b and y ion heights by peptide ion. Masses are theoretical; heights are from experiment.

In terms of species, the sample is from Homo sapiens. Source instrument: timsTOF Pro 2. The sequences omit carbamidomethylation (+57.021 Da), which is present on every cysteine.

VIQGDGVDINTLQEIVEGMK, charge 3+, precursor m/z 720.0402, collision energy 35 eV
[278.153,11] [y(2)]
[335.175,37] [y(3)]
[341.218,38] [b(3)]
[464.217,25] [y(4)]
[513.267,53] [b(5)]
[563.286,62] [y(5)]
[570.288,23] [b(6)]
[669.357,26] [b(7)]
[676.370,99] [y(6)]
[745.382,28] [y(13)^2]
[784.384,46] [b(8)]
[805.412,100] [y(7)]
[897.468,13] [b(9)]
[933.471,89] [y(8)]
[973.480,13] [y(18)^2]
[1046.555,13] [y(9)]
[1112.558,16] [b(11)]
[1225.642,32] [b(12)]
[1261.646,24] [y(11)]

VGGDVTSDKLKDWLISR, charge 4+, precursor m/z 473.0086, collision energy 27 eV
[329.146,13] [b(4)]
[375.235,48] [y(3)]
[395.216,40] [y(6)^2]
[459.264,59] [y(7)^2]
[488.319,25] [y(4)]
[515.806,42] [y(8)^2]
[579.853,100] [y(9)^2]
[674.398,25] [y(5)]
[680.883,84] [y(11)^2]
[731.407,86] [y(12)^2]
[780.941,35] [y(13)^2]
[789.425,62] [y(6)]
[917.520,32] [y(7)]
[1030.604,11] [y(8)]

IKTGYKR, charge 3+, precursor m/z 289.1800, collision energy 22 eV
[262.153,41] [y(4)^2]
[303.214,27] [y(2)]
[466.277,7] [y(3)]
[523.299,100] [y(4)]
[624.346,50] [y(5)]

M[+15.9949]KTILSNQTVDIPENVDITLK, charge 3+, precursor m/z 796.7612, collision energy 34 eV
[276.138,29] [b(2)]
[402.718,54] [b(7)^2]
[466.747,96] [b(8)^2]
[490.269,71] [b(4)]
[514.785,100] [y(9)^2]
[517.271,54] [b(9)^2]
[571.327,63] [y(10)^2]
[589.356,33] [y(5)]
[603.353,67] [b(5)]
[624.319,55] [b(11)^2]
[678.374,57] [y(12)^2]
[680.861,31] [b(12)^2]
[690.385,12] [b(6)]
[931.509,15] [y(8)]
[1028.562,85] [y(9)]
[1033.535,12] [b(9)]
[1132.603,12] [b(10)]
[1141.646,61] [y(10)]
[1247.630,13] [b(11)]
[1256.673,24] [y(11)]
[1355.742,26] [y(12)]
[1360.714,79] [b(12)]